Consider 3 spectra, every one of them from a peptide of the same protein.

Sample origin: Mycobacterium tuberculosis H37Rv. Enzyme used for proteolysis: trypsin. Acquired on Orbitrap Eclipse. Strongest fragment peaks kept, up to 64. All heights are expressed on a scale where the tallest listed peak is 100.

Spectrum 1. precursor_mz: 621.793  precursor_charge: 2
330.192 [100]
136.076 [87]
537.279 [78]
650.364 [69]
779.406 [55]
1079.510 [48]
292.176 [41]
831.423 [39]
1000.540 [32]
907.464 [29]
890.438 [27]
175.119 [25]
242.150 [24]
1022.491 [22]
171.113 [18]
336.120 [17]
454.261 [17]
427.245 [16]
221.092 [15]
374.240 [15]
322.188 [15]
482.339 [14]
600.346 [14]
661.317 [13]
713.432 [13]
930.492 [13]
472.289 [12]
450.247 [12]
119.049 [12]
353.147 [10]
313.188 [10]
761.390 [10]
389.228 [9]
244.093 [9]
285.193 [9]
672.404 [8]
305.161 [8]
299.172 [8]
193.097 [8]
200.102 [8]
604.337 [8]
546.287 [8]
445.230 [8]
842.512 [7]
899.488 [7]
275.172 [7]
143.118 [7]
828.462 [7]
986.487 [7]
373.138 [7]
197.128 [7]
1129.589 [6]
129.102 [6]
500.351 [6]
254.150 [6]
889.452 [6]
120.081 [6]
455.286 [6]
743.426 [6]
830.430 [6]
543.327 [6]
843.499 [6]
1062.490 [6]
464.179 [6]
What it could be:
1) YGDQEISQFR	99%
Assignments:
- y1 +R, 175.12
- y2 +F, 322.19
- y3 +Q, 450.25
- y4 +S, 537.28
- y5 +I, 650.36
- y6 +E, 779.41
- y7 +Q, 907.46
- y8 +D, 1022.49
- y9 +G, 1079.51
- b2 +YG, 221.09
- b3 +D, 336.12
- b4 +Q, 464.18
- y2-17, 305.16
- y6-18, 761.39
- y7-18, 889.45
- y7-17, 890.44
- y7-18(2+), 445.23
- y9-17, 1062.49
- a2, 193.10
- int. DQ, 244.09
- int. DQE, 373.14
- immonium F, 120.08
- immonium Y, 136.08

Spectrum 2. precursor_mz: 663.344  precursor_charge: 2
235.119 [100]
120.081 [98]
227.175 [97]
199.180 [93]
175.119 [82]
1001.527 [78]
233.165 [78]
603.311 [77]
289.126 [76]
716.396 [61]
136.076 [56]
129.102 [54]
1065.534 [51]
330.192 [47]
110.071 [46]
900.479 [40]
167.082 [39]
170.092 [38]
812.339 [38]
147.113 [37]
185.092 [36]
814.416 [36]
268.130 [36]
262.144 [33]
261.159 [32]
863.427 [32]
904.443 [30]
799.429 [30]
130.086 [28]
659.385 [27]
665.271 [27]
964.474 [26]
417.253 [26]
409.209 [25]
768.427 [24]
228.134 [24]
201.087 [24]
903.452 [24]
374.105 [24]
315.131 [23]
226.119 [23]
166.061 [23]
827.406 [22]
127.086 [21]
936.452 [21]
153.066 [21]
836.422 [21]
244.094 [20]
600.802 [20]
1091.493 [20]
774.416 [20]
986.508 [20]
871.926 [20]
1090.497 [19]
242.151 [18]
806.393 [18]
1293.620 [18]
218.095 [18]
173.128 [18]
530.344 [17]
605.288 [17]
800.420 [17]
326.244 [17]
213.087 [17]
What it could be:
1) LFTTM[+15.9949]LGELER	99%
Assignments:
- y1 +R, 175.12
- y3 +LE, 417.25
- y5 +GE, 603.31
- y6 +L, 716.40
- y7 +M[+15.9949], 863.43
- y8 +T, 964.47
- y9 +T, 1065.53
- b2 +LF, 261.16
- y7-64, 799.43
- y8-64, 900.48
- y9-64, 1001.53
- a2, 233.17
- immonium F, 120.08
Another precursor seems to contribute: AGLAAGQKPTAVIFGC[+57.0215]ADSR (3+, m/z 664.01): b3 242.15, y6 665.27, y7 812.34, y12 1293.62

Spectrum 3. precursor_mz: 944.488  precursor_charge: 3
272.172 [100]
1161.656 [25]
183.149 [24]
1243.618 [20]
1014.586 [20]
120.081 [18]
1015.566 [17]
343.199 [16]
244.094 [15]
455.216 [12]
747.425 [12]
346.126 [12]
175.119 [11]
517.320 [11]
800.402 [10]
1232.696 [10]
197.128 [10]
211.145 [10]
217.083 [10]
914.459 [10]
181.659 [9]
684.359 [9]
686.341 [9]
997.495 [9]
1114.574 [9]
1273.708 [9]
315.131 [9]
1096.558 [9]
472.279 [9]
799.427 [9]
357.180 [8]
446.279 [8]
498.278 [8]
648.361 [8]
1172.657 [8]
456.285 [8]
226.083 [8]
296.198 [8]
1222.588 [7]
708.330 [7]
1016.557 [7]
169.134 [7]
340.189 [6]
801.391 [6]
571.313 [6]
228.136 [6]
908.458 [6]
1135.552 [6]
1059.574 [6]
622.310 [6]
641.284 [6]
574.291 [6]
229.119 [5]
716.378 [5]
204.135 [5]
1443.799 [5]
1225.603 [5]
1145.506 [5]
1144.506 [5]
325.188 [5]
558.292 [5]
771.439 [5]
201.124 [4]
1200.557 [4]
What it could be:
1) TGLAIDDIDTVEINEAFAPVVMAWLK	99%
Assignments:
- y3 +WLK, 446.28
- y4 +A, 517.32
- y5 +M, 648.36
- y6 +V, 747.43
- y8(2+) +PV, 472.28
- y9 +A, 1014.59
- y10 +F, 1161.66
- y11 +A, 1232.70
- b4, 343.20
- b5 +I, 456.29
- b6 +D, 571.31
- b7 +D, 686.34
- b8 +I, 799.43
- b9 +D, 914.46
- b11 +TV, 1114.57
- b12 +E, 1243.62
- b4-18, 325.19
- b10-18, 997.50
- b11-18, 1096.56
- b12-18, 1225.60
- int. PVV, 296.20
- int. NEA, 315.13
- int. EIN, 357.18
- int. PVVMA, 498.28
- int. PVVMAW, 684.36
- immonium F, 120.08

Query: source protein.
Steroid 3-ketoacyl-CoA thiolase FadA6 (fadA6, I6XHJ3).

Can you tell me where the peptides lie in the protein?
YGDQEISQFR (171-180), TGLAIDDIDTVEINEAFAPVVMAWLK (318-343), LFTTMLGELER (372-382).

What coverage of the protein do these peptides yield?
Covered residues: 47/407 (12%).